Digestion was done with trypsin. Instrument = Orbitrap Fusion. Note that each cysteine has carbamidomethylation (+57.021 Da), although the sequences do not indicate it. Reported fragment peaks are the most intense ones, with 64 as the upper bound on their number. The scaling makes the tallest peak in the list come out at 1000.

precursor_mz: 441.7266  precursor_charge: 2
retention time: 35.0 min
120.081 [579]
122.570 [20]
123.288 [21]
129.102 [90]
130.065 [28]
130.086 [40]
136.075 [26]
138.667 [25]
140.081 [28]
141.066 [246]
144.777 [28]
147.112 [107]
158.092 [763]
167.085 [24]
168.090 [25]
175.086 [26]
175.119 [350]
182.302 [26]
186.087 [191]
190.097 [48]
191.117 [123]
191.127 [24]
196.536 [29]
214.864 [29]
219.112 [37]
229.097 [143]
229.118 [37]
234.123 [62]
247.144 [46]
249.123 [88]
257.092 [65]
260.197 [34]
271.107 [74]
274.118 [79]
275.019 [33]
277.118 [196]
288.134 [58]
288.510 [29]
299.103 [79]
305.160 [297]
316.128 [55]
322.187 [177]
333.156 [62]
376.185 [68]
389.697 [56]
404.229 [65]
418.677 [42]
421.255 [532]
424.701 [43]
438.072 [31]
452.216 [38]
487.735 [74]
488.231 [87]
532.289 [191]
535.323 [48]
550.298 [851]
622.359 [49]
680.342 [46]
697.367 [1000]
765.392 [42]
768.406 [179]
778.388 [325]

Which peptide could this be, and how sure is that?
NAFEVFR - almost certain

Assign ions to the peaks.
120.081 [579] Imm-F
122.570 [20] unknown
123.288 [21] unknown
129.102 [90] unknown
130.065 [28] unknown
130.086 [40] unknown
136.075 [26] unknown
138.667 [25] unknown
140.081 [28] unknown
141.066 [246] unknown
144.777 [28] unknown
147.112 [107] unknown
158.092 [763] a2
167.085 [24] unknown
168.090 [25] unknown
175.086 [26] unknown
175.119 [350] y1
182.302 [26] unknown
186.087 [191] b2
190.097 [48] unknown
191.117 [123] int AF-CO
191.127 [24] unknown
196.536 [29] unknown
214.864 [29] unknown
219.112 [37] int AF
229.097 [143] unknown
229.118 [37] int EV
234.123 [62] unknown
247.144 [46] int VF
249.123 [88] int FE-CO
257.092 [65] unknown
260.197 [34] unknown
271.107 [74] unknown
274.118 [79] unknown
275.019 [33] unknown
277.118 [196] int FE
288.134 [58] unknown
288.510 [29] unknown
299.103 [79] unknown
305.160 [297] a3
316.128 [55] b3-NH3
322.187 [177] y2
333.156 [62] b3
376.185 [68] int FEV
389.697 [56] unknown
404.229 [65] y3-NH3
418.677 [42] unknown
421.255 [532] y3
424.701 [43] unknown
438.072 [31] unknown
452.216 [38] unknown
487.735 [74] unknown
488.231 [87] unknown
532.289 [191] y4-H2O
535.323 [48] unknown
550.298 [851] y4
622.359 [49] unknown
680.342 [46] y5-NH3
697.367 [1000] y5
765.392 [42] unknown
768.406 [179] y6
778.388 [325] unknown